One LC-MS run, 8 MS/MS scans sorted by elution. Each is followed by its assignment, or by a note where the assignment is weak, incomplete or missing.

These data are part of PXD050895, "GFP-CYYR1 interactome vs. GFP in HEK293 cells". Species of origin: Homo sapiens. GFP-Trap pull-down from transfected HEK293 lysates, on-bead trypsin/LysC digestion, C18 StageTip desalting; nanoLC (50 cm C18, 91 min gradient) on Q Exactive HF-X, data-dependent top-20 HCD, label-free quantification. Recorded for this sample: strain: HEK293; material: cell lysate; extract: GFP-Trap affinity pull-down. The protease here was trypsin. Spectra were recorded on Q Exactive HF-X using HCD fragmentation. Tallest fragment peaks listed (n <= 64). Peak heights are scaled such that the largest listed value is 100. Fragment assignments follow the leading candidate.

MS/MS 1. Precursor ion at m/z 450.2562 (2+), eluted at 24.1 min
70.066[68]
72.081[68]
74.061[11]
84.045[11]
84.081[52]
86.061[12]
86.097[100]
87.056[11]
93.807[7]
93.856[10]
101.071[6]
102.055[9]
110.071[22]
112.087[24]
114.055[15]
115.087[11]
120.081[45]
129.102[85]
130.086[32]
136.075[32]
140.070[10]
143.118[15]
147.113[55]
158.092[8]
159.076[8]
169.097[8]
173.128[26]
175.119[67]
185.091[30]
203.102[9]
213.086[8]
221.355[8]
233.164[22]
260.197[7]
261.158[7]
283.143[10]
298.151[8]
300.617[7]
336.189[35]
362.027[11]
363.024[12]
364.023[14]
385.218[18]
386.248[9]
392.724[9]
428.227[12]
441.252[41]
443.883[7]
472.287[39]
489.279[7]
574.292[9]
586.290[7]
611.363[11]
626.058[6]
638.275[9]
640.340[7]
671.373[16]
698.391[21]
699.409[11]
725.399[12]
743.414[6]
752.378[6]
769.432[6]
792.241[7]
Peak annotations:
* 175.119 = y1+ +R
* 472.287 = y4+ +PLS
* 114.055 = b1+ +[Acetyl]-A
* 185.091 = b2+ +A
* 428.227 = b4+ +SR
* 725.399 = b7+ +PLS
* 158.092 = y1-NH3+
* 611.363 = y5-NH3+
* 698.391 = y6-NH3+
* 769.432 = y7-NH3+
* 385.218 = y7-NH3++
* 86.061 = a1+
* 441.252 = p-H2O++
* 70.066 = imm P
* 86.097 = imm L/I
* 112.087 = imm R-NH3
Proposed peptides:
- [Acetyl]-AASRPLSR: less likely

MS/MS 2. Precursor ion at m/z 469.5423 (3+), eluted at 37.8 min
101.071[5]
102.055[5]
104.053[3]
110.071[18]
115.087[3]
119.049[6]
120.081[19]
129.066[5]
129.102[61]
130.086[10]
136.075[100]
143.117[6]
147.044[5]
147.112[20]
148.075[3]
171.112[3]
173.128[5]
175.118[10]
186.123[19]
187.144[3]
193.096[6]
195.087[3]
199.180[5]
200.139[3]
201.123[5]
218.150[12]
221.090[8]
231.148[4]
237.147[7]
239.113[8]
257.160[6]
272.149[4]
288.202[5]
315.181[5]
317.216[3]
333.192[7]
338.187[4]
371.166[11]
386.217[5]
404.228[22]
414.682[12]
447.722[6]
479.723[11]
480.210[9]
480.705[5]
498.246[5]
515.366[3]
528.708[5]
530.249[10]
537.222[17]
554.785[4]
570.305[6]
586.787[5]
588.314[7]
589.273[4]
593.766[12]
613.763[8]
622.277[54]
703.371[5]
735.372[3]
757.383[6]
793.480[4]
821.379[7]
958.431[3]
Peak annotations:
* 175.118 = y1+ +R
* 480.210 = y7++
* 537.222 = y8++ +N
* 593.766 = y9++ +L
* 622.277 = y10++ +G
* 221.090 = b2+ +YG
* 528.708 = y8-NH3++
* 613.763 = y10-NH3++
* 193.096 = a2+
* 101.071 = imm Q
* 104.053 = imm M
* 120.081 = imm F
* 136.075 = imm Y
Proposed peptides:
- YGLNM[Oxidation]CRQCFR: more likely than not
Likely co-fragmented peptide: AGKFPSLLTHNENM[Oxidation]VAK/4 at m/z 469.00, with b2+ 129.066, y1+ 147.112, y2+ 218.150, b3+ 257.160, y3+ 317.216, b4+ 404.228, b6+ 588.314, y7+ 821.379, y8+ 958.431

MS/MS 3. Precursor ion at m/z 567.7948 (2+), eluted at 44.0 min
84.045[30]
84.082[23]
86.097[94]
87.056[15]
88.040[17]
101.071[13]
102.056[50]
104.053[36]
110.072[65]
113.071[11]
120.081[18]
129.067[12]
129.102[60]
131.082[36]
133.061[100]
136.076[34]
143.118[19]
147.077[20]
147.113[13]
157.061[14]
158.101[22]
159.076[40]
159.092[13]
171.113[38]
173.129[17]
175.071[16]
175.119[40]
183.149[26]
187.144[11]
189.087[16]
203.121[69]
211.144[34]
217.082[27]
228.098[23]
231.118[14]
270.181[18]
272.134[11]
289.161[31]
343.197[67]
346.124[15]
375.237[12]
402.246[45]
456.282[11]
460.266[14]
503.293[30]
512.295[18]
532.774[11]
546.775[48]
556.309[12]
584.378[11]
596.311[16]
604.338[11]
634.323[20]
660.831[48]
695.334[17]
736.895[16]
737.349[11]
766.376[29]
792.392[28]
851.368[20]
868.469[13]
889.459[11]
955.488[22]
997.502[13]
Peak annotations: -
Proposed peptides: unknown

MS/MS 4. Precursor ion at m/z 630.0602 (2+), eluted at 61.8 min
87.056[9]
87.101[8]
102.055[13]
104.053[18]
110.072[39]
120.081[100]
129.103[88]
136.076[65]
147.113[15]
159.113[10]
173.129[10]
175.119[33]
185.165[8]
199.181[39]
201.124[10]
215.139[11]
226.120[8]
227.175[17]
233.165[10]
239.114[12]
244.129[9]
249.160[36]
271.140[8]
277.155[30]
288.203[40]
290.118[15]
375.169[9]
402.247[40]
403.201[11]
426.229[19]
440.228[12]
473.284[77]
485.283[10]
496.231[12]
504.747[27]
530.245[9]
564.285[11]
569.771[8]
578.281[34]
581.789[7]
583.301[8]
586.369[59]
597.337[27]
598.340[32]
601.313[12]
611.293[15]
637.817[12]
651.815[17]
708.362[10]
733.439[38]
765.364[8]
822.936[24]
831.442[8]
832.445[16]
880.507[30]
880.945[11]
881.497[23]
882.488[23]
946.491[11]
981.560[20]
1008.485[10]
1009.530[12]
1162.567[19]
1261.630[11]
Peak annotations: -
Proposed peptides: no peptide assigned
Seems to contain ions of: KDHRDNLEFFLAGIGR/3 at m/z 629.99, with y1+ 175.119, b2+ 244.129, y4+ 402.247, y5+ 473.284, y6+ 586.369, y7+ 733.439, y8+ 880.507, b8+ 1008.485

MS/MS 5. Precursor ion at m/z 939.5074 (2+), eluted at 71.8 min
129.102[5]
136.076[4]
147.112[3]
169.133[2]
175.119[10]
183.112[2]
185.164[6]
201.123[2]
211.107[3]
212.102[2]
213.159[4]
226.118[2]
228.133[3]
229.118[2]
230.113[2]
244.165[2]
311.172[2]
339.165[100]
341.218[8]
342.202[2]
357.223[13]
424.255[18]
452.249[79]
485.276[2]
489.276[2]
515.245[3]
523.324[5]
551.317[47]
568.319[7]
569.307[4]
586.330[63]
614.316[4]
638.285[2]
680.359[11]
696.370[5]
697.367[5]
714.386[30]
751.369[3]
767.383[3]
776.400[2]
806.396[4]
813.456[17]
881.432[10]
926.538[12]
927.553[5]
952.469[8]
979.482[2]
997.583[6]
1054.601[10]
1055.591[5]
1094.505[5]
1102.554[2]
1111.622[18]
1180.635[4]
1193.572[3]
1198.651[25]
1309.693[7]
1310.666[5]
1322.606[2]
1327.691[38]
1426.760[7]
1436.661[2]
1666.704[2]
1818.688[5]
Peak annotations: -
Proposed peptides: unidentified

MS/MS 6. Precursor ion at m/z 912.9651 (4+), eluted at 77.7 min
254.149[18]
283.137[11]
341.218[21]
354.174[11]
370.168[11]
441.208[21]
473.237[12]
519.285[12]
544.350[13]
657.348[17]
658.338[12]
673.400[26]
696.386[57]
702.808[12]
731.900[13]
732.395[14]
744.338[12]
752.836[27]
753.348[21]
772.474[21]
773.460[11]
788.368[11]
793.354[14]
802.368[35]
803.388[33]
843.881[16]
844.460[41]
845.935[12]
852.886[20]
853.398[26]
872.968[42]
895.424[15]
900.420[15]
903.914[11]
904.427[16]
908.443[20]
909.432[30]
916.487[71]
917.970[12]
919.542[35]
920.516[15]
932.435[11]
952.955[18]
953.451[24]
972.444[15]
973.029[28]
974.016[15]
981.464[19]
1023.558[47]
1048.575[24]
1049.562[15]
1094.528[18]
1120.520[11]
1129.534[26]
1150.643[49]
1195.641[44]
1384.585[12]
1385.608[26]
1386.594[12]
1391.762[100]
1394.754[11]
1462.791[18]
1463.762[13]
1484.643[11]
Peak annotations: -
Proposed peptides: no confident match

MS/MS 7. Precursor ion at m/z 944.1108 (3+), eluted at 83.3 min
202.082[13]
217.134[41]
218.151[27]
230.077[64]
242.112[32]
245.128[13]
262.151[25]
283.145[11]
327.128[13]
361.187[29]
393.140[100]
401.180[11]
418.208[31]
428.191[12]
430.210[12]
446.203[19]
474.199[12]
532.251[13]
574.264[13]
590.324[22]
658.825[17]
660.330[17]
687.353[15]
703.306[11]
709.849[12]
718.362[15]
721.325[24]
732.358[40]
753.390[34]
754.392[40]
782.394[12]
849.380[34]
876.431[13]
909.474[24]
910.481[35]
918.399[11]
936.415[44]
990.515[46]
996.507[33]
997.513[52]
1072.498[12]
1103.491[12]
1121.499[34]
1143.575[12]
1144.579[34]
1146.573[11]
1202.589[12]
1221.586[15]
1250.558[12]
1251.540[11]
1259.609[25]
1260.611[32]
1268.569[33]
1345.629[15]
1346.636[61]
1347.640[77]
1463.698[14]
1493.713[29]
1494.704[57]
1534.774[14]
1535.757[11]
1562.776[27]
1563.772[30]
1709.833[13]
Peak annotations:
* 1121.499 = y10+
* 1268.569 = y11+ +F
* 732.358 = b6+
* 1562.776 = b14+
* 1709.833 = b15+ +F
* 474.199 = y9-H2O++
* 1103.491 = y10-H2O+
* 1250.558 = y11-H2O+
* 1251.540 = y11-NH3+
* 1563.772 = b14+ iso1
Proposed peptides:
- FRAWNGQIFEAGGQFRPEVSMDGCK: less likely

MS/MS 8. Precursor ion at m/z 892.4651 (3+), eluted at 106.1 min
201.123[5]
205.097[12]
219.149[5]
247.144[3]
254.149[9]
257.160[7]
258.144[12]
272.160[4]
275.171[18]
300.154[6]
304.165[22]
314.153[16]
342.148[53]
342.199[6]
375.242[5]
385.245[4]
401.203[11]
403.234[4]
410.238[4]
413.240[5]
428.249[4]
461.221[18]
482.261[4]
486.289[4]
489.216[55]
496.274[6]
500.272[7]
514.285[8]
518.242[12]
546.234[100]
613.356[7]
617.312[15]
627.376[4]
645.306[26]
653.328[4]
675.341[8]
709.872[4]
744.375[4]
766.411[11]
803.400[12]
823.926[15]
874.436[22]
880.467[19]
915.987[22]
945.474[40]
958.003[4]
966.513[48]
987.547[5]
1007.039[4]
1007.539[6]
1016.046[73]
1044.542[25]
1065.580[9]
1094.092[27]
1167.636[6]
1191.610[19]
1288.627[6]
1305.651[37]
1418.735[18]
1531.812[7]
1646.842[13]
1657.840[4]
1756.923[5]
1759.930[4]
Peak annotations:
* 275.171 = y2+ +QK
* 675.341 = y5+ +ERD
* 803.400 = y6+ +Q
* 874.436 = y7+ +A
* 945.474 = y8+ +A
* 1044.542 = y9+ +V
* 1191.610 = y10+ +F
* 1305.651 = y11+ +N
* 653.328 = y11++
* 1418.735 = y12+ +L
* 709.872 = y12++
* 1531.812 = y13+ +L
* 766.411 = y13++
* 1646.842 = y14+ +D
* 823.926 = y14++
* 1759.930 = y15+ +I
* 880.467 = y15++
* 915.987 = y16++ +A
* 966.513 = y17++ +T
* 1016.046 = y18++ +V
* 1065.580 = y19++ +V
* 1094.092 = y20++ +G
* 342.148 = b3+ +[Gln->pyro-Glu]-QMV
* 489.216 = b4+ +F
* 546.234 = b5+ +G
* 645.306 = b6+ +V
* 744.375 = b7+ +V
* 257.160 = y2-H2O+
* 258.144 = y2-NH3+
* 1288.627 = y11-NH3+
* 958.003 = y17-NH3++
* 1007.039 = y18-H2O++
* 1007.539 = y18-NH3++
* 314.153 = a3+
* 461.221 = a4+
* 518.242 = a5+
* 617.312 = a6+
* 201.123 = int(VT)
* 205.097 = int(FG)
* 219.149 = int(VF-CO)
* 247.144 = int(VF)
* 254.149 = int(VTA-H2O)
* 272.160 = int(VTA)
* 300.154 = int(AID)
* 304.165 = int(VFG)
* 342.199 = int(IDL)
* 385.245 = int(VTAI)
* 401.203 = int(TAID)
* 403.234 = int(VFGV)
* 413.240 = int(AIDL)
Proposed peptides:
- [Gln->pyro-Glu]-QMVFGVVTAIDLLNFVAAQERDQK: almost certain